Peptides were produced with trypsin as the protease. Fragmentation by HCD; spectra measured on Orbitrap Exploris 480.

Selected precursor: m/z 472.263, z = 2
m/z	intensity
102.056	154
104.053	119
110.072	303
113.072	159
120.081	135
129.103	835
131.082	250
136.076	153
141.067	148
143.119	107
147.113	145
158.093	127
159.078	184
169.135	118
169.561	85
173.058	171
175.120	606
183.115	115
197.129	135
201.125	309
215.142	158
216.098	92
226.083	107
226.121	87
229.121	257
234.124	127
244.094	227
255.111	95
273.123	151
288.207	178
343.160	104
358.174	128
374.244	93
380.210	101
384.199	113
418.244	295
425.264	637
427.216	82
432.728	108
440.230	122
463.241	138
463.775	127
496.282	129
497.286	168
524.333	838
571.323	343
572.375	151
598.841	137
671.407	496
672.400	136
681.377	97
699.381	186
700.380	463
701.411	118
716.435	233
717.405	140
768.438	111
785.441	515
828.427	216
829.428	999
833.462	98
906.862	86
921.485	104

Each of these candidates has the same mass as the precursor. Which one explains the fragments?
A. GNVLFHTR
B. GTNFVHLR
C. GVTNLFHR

Candidate B: GTNFVHLR.

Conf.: almost certain, 99%
Fragment annotation: 524.333 -> y4 | 425.264 -> y3 | 175.120 -> y1 | 785.441 -> y6 | 671.407 -> y5 | 110.072 -> Imm-H | 131.082 -> a2 | 159.078 -> b2 | 288.207 -> y2 | 273.123 -> b3 | 141.067 -> b2-H2O | 120.081 -> Imm-F | 158.093 -> y1-NH3 | 255.111 -> b3-H2O